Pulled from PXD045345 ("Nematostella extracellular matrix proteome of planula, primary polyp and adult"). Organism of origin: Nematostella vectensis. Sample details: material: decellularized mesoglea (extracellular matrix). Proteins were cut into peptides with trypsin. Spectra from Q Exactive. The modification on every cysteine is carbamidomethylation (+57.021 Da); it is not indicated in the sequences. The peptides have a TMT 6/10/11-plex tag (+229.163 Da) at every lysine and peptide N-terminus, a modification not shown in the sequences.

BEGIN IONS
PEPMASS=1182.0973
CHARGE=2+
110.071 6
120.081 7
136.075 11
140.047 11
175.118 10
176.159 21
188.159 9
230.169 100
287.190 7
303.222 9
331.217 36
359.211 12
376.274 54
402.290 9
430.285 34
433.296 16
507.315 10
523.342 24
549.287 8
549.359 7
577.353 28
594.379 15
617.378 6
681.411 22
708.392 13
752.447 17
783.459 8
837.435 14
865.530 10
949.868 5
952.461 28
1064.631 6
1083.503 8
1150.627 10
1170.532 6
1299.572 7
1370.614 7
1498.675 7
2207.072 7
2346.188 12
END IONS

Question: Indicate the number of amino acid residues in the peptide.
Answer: It has 17 residues.

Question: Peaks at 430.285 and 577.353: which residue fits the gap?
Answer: gap=147.068; residue=phenylalanine (F); residue mass=147.068

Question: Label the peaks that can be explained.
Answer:
* 120.081 = imm(F)
* 230.169 = intact tag
* 303.222 = a1
* 331.217 = b1
* 376.274 = y1
* 402.290 = a2
* 430.285 = b2
* 523.342 = y2
* 549.359 = a3
* 577.353 = b3
* 594.379 = y3
* 681.411 = y4
* 708.392 = b4
* 752.447 = y5
* 837.435 = b5
* 865.530 = y6
* 952.461 = b6
* 1064.631 = y8
* 1083.503 = b7
* 1170.532 = b8
* 1299.572 = b9
* 1370.614 = b10
* 1498.675 = b11

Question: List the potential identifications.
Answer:
1. TVFMEDMSEAQLASAFK (highly likely)

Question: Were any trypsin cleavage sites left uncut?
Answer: Zero.

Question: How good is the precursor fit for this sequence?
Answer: Error -6.5 ppm vs. calculated m/z 1182.1050.